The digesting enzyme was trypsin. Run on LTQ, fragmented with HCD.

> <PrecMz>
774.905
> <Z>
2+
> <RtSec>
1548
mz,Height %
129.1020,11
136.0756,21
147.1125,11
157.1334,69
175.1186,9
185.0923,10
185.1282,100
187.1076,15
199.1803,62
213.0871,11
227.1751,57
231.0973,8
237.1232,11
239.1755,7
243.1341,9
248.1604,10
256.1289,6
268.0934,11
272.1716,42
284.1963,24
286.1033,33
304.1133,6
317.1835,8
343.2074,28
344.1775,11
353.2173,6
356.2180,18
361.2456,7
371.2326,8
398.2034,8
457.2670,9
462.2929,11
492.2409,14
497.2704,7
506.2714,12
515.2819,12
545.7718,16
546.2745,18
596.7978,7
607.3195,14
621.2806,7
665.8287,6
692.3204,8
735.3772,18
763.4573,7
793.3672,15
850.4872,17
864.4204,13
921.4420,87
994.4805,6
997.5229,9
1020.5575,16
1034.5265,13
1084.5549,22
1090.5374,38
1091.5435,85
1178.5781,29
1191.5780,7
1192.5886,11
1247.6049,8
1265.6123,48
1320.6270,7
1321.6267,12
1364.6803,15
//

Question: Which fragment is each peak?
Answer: 136.0756 (imm Y), 157.1334 (a2), 175.1186 (y1), 185.1282 (b2), 187.1076 (int(VS)), 272.1716 (y2), 284.1963 (b3), 343.2074 (y3), 353.2173 (b4-H2O), 371.2326 (b4), 497.2704 (b6-H2O), 506.2714 (y4), 515.2819 (b6), 546.2745 (y10++), 607.3195 (y5), 735.3772 (y6), 864.4204 (y7), 921.4420 (y8), 1034.5265 (y9), 1091.5435 (y10), 1178.5781 (y11), 1247.6049 (y12-H2O), 1265.6123 (y12), 1364.6803 (y13)

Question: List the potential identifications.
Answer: AIVSSGIGEQTYAPR, probability 99%
Likely interfering peptide: ILETPSLTAEGSSGGK (2+), giving 147.1125 (y1), 227.1751 (b2), 356.2180 (b3), 457.2670 (b4), 492.2409 (y6), 621.2806 (y7), 692.3204 (y8), 793.3672 (y9), 1090.5374 (y12), 1191.5780 (y13), 1320.6270 (y14)